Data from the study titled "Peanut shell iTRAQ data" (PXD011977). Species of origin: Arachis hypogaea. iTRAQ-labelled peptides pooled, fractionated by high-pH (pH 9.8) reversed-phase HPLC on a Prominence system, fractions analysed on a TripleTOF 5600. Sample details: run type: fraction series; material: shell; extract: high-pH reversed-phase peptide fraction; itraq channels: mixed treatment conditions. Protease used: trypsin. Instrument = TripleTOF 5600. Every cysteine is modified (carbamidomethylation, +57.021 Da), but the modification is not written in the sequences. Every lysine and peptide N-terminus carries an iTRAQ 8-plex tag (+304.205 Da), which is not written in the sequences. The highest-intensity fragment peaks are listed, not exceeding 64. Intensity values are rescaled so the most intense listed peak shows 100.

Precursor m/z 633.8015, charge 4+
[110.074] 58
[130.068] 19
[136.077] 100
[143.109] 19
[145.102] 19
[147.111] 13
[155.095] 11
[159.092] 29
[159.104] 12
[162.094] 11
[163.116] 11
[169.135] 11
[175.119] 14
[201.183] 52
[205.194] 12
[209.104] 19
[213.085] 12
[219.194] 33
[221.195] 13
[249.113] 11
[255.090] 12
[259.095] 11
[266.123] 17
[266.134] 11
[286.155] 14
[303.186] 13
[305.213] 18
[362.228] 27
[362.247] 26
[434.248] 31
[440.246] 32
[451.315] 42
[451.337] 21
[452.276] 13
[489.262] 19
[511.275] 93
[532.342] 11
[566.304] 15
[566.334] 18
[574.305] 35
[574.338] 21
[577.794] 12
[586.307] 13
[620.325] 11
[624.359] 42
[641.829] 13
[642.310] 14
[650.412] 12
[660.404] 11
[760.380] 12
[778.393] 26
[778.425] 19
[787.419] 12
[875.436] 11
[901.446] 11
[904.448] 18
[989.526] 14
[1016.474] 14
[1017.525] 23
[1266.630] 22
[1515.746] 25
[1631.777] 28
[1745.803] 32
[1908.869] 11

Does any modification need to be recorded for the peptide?
No, none.

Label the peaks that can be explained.
m/z 175.119: y1
m/z 511.275: y4
m/z 624.359: y5
m/z 787.419: y6
m/z 901.446: y7
m/z 1016.474: y8
m/z 362.228: b1
m/z 574.305: b3
m/z 760.380: b4
m/z 904.448: b6
m/z 1017.525: b7
m/z 577.794: b8^2
m/z 641.829: b9^2
m/z 1631.777: b12
m/z 1745.803: b13
m/z 1908.869: b14
m/z 286.155: y2-17
m/z 989.526: a7
m/z 209.104: internal AH
m/z 213.085: internal PD
m/z 266.123: internal HQ
m/z 110.074: H immonium
m/z 136.077: Y immonium
m/z 159.092: W immonium
m/z 305.213: cleaved tag

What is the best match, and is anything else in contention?
GPDWSGLHQYADNYLAHQR (99%)

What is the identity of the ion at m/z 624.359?
The ion y5 gives the peak at m/z 624.359; it corresponds to the last 5 residues (LAHQR), charge 1+.